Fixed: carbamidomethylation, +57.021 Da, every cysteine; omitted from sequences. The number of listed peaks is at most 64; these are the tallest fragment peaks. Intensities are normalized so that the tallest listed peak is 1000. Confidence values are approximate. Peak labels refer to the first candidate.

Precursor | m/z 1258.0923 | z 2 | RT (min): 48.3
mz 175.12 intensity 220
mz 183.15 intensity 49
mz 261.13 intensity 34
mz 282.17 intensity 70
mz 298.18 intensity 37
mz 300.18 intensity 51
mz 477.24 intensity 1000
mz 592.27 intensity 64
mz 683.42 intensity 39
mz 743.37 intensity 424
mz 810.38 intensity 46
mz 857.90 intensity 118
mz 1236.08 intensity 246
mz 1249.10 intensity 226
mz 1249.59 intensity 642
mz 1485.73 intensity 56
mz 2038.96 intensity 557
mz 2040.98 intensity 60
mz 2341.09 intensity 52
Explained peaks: y1 175.12 | y4 477.24 | y5 592.27 | y7 810.38 | y12 1485.73 | y12²⁺ 743.37 | y14²⁺ 857.90 | b18 2038.96 | b21 2341.09 | parent-H2O²⁺ 1249.10 | parent-NH3²⁺ 1249.59 | internal-PIS 298.18
ID: ATPISTTENDRFWSVAFDSTNR (confidence 90%)
Modifications: none | Calculated mass: 2514.1775 Da | Mass error: -3.0 ppm | Explained intensity: 86% | Bonds covered: 6 of 21 | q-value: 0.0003 | Measured neutral mass: 2514.170 Da | Residues the ladder does not order: A1-E8, N9-D10, R11-V15, A16-F17, S19-N21

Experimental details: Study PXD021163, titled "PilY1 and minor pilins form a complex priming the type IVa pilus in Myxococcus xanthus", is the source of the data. In terms of species, the sample is from Myxococcus xanthus DK 1622. Recorded for this sample: strain: DK1622 derivative. The digesting enzyme was trypsin. Mass spectrometer: Q Exactive.